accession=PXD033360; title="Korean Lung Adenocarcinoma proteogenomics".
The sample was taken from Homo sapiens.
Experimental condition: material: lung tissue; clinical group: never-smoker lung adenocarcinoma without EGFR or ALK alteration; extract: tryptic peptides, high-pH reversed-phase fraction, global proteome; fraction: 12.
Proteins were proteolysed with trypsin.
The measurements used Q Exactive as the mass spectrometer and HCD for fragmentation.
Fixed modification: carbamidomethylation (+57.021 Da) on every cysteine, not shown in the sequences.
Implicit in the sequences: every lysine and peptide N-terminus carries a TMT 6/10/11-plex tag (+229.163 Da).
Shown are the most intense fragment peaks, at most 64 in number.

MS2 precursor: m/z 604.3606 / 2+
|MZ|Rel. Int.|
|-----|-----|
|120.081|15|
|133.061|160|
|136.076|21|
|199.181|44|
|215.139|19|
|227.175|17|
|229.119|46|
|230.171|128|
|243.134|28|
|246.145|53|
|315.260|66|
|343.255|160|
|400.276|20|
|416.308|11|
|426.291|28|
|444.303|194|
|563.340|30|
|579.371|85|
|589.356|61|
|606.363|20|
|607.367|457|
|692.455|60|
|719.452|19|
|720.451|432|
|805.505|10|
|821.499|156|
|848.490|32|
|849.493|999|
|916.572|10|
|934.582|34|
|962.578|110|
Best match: ITYLELLN
ID confidence: 99%
Mods: only the fixed ones
Calculated monoisotopic mass: 1206.7063 Da
Backbone bonds with an ion: 7 of 7
Protein match: Endophilin-B1 (SH3GLB1, Q9Y371)
Residues: 358-365
Taxon: Homo sapiens
Specificity: one end was not made by the enzyme
Explained peaks: 849.493 is b5+, 607.367 is b3+, 720.451 is b4+, 444.303 is b2+, 343.255 is b1+, 133.061 is y1+, 821.499 is a5+, 230.171 is intact tag, 962.578 is b6+, 579.371 is a3+, 315.260 is a1+, 589.356 is b3-H2O+, 692.455 is a4+, 246.145 is y2+, 229.119 is y2-NH3+, 199.181 is internal-LL-CO, 934.582 is a6+, 426.291 is b2-H2O+, 243.134 is internal-LE, 136.076 is imm. Y, 215.139 is internal-LE-CO, 227.175 is internal-LL, 416.308 is a2+